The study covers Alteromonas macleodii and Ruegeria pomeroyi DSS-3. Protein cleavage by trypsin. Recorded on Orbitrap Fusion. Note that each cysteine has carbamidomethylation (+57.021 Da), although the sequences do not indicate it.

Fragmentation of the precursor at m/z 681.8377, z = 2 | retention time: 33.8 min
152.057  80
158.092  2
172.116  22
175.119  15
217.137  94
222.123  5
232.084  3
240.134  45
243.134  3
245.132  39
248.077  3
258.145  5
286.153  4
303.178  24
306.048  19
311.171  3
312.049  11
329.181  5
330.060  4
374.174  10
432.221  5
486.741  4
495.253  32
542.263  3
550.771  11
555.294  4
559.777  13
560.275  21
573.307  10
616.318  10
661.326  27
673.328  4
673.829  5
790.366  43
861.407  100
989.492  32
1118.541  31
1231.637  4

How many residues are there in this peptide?
Length: 11 residues.

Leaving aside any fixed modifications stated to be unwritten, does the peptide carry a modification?
Nope.

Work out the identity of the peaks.
175.119 y1, 303.178 y2, 432.221 y3, 560.275 y4, 661.326 y5, 790.366 y6, 861.407 y7, 495.253 y8++, 1118.541 y9, 559.777 y9++, 1231.637 y10, 616.318 y10++, 245.132 b2, 374.174 b3, 573.307 b5, 158.092 y1-NH3, 286.153 y2-NH3, 542.263 y4-H2O, 486.741 y8-NH3++, 550.771 y9-H2O++, 555.294 b5-H2O, 217.137 a2, 673.328 prec-NH3++, 240.134 internal EK-H2O, 243.134 internal LE, 258.145 internal EK, 311.171 internal EKA-H2O, 329.181 internal EKA, 673.829 prec-NH3++ iso1

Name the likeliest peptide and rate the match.
MLEKAETQEQR, 0.99

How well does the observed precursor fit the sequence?
The deviation from the calculated m/z of 681.8377 is 0.0 ppm.

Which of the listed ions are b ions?
b2, b3 and b5.